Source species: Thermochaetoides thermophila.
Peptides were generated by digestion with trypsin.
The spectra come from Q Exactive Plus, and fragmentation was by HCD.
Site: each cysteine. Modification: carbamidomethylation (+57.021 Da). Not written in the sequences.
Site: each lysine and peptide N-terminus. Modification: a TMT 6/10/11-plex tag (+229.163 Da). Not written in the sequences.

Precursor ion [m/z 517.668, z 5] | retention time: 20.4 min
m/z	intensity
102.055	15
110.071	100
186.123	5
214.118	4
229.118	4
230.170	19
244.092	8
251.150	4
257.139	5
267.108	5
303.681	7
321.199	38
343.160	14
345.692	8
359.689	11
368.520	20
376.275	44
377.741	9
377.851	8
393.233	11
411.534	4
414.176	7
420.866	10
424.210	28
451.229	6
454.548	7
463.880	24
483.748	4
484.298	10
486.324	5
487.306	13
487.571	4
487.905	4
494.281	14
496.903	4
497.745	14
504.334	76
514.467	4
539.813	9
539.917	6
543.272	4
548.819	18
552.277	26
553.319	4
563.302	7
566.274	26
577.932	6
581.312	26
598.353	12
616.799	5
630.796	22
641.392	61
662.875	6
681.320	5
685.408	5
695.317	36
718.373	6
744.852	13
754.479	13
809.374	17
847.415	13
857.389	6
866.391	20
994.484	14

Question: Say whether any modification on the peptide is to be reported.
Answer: No, nothing to report.

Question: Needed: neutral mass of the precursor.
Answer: 2583.304 Da, the result of (m/z minus 1.00728) times 5.

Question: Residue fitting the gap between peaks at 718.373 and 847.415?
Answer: The gap is 129.042, which matches glutamate (E), residue mass 129.043.

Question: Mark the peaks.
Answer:
| m/z | ion |
|---|---|
| 376.28 | y(1) |
| 504.33 | y(2) |
| 641.39 | y(3) |
| 321.20 | y(3)(2+) |
| 754.48 | y(4) |
| 377.74 | y(4)(2+) |
| 484.30 | y(6)(2+) |
| 548.82 | y(7)(2+) |
| 598.35 | y(8)(2+) |
| 662.88 | y(9)(2+) |
| 393.23 | b(1) |
| 494.28 | b(2) |
| 581.31 | b(3) |
| 718.37 | b(4) |
| 359.69 | b(4)(2+) |
| 847.42 | b(5) |
| 424.21 | b(5)(2+) |
| 994.48 | b(6) |
| 497.75 | b(6)(2+) |
| 566.27 | b(7)(2+) |
| 377.85 | b(7)(3+) |
| 630.80 | b(8)(2+) |
| 420.87 | b(8)(3+) |
| 695.32 | b(9)(2+) |
| 463.88 | b(9)(3+) |
| 744.85 | b(10)(2+) |
| 496.90 | b(10)(3+) |
| 809.37 | b(11)(2+) |
| 539.92 | b(11)(3+) |
| 866.39 | b(12)(2+) |
| 577.93 | b(12)(3+) |
| 486.32 | y(2)-H2O |
| 487.31 | y(2)-NH3 |
| 539.81 | y(7)-H2O(2+) |
| 563.30 | b(3)-H2O |
| 857.39 | b(12)-H2O(2+) |
| 553.32 | a(3) |
| 186.12 | internal NV-CO |
| 214.12 | internal NV |
| 229.12 | internal EV |
| 244.09 | internal EN |
| 251.15 | internal IH |
| 267.11 | internal HE |
| 343.16 | internal VEN |
| 414.18 | internal HEF |
| 102.06 | immonium E |
| 110.07 | immonium H |
| 230.17 | tag ion |

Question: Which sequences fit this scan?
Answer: YTSHEFHEEVENVIHQK
How sure: near certain, 99%

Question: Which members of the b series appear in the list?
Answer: b1, b2, b3, b4, b5, b6, b7, b8, b9, b10, b11 and b12.